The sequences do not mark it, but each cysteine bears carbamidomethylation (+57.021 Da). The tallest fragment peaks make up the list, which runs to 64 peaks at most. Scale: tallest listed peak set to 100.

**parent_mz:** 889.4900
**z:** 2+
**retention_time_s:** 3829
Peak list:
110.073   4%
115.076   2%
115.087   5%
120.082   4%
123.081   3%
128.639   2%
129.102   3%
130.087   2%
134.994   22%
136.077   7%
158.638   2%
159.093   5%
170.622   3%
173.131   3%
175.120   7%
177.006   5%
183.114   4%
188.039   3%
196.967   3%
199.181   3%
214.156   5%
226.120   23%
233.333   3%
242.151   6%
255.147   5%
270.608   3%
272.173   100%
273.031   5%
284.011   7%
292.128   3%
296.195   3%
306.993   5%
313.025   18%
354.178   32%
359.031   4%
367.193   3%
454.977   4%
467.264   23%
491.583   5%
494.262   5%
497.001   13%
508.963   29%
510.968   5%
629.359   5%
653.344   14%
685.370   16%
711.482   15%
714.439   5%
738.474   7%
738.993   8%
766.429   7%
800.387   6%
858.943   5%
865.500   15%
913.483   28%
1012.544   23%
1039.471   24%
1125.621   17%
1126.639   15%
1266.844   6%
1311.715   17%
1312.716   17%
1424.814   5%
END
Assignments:
159.093 → immonium W
175.120 → y1
214.156 → int. QL-CO
226.120 → b2
242.151 → int. QL
255.147 → y2-NH3
272.173 → y2
354.178 → b3
467.264 → b4
653.344 → b5
685.370 → y6
766.429 → b6
800.387 → y7
865.500 → b7
913.483 → y8
1012.544 → y9
1125.621 → y10
1311.715 → y11
1312.716 → y11 13C
1424.814 → y12
Interpretation: PQQLWLVLDGIQDPR
Probability: 0.99
Molecular formula: C81H128N22O23
Theoretical neutral mass: 1776.9523 Da
Error: +7.4 ppm
Protein's organism: Homo sapiens
Neutral mass: 1776.965 Da

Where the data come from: The sample comes from Homo sapiens. The experiment used HCD for fragmentation.